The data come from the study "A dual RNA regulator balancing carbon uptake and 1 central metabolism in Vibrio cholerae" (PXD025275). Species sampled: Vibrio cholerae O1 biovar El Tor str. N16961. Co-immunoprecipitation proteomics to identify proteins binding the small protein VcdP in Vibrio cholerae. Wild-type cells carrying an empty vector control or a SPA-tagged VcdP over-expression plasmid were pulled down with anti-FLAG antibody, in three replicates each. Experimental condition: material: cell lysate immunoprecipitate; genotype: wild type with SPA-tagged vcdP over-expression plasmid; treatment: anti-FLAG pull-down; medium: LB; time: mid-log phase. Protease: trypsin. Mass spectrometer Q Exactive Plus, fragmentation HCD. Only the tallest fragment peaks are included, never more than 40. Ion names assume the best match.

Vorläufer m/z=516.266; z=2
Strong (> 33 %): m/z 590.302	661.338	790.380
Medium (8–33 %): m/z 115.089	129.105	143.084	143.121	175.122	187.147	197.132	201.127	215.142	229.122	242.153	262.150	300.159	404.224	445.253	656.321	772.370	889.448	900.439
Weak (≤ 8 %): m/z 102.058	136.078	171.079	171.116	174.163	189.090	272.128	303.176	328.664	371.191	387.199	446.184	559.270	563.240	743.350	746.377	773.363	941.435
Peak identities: 303.18 y2 +QR | 404.22 y3 +T | 590.30 y4 +W | 661.34 y5 +A | 790.38 y6 +E | 889.45 y7 +V | 371.19 b4 | 387.20 y3-NH3 | 772.37 y6-H2O
Match: AAVEAWTQR
Confidence in the match: 99%
Could also be: -
Modified residues: none | Chemical formula: C45H70N14O14 | Theoretical neutral mass: 1030.5196 Da | Matched intensity: 49% | Bond coverage: 6 of 8 | From protein: DNA gyrase subunit B (gyrB, Q9KVX3) | Residues: 625-633